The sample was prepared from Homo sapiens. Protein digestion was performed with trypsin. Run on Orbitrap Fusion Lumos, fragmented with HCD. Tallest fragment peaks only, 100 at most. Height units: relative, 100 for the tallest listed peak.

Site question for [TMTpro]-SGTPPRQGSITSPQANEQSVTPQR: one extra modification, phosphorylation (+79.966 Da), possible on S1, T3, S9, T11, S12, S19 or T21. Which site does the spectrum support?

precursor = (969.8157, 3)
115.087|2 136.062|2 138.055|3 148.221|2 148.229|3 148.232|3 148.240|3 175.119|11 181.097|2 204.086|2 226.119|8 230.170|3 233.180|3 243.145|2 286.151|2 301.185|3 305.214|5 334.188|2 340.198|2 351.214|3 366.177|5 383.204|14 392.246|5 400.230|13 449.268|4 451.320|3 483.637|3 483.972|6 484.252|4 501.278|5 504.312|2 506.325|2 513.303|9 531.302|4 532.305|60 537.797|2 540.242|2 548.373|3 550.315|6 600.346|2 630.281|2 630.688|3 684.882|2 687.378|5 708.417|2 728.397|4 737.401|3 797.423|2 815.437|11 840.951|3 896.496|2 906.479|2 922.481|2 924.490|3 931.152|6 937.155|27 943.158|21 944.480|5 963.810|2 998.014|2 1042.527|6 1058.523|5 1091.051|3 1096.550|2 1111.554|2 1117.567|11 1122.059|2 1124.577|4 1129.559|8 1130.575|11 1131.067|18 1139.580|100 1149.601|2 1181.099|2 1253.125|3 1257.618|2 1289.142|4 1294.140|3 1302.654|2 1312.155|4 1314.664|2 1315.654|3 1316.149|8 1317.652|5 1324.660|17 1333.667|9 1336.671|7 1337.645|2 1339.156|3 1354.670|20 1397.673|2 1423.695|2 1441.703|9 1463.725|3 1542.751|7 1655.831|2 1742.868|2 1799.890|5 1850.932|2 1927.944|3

When tested against b_1 at 392.246 and b_2 at 449.268, the placement at T3 holds and the placement at S1 does not. A fit to y_19²⁺ at 1042.527, y_21²⁺ at 1139.580 and y_17 at 1799.890 is obtained with T3 and not with S9. Checked against y_19²⁺ at 1042.527, y_21²⁺ at 1139.580 and y_14 at 1542.751: T3 fits, no fit for T11. T3 bears the modification, and the peptide is [TMTpro]-SGT[Phospho]PPRQGSITSPQANEQSVTPQR.

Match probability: 0.99
Marked peaks:
175.119 y_1
400.230 y_3
501.278 y_4
600.346 y_5
687.378 y_6
815.437 y_7
944.480 y_8
1058.523 y_9
1129.559 y_10
1257.618 y_11
1354.670 y_12
1441.703 y_13
1542.751 y_14
1655.831 y_15
1742.868 y_16
1799.890 y_17
1927.944 y_18
1042.527 y_19²⁺
1091.051 y_20²⁺
1139.580 y_21²⁺
392.246 b_1
449.268 b_2
630.281 b_3
286.151 y_2-NH3
383.204 y_3-NH3
484.252 y_4-NH3
797.423 y_7-H2O
1111.554 y_10-H2O
1336.671 y_12-H2O
1337.645 y_12-NH3
1423.695 y_13-H2O
1130.575 y_21-H2O²⁺
1131.067 y_21-NH3²⁺
1181.099 y_22-H3PO4²⁺
532.305 b_3-H3PO4
684.882 b_11-H3PO4²⁺
728.397 b_12-H3PO4²⁺
840.951 b_14-H3PO4²⁺
998.014 b_17-H3PO4²⁺
937.155 parent-H3PO4³⁺
963.810 parent-H2O³⁺
226.119 int. PQ
351.214 int. PPR
540.242 int. PQANE
305.214 intact tag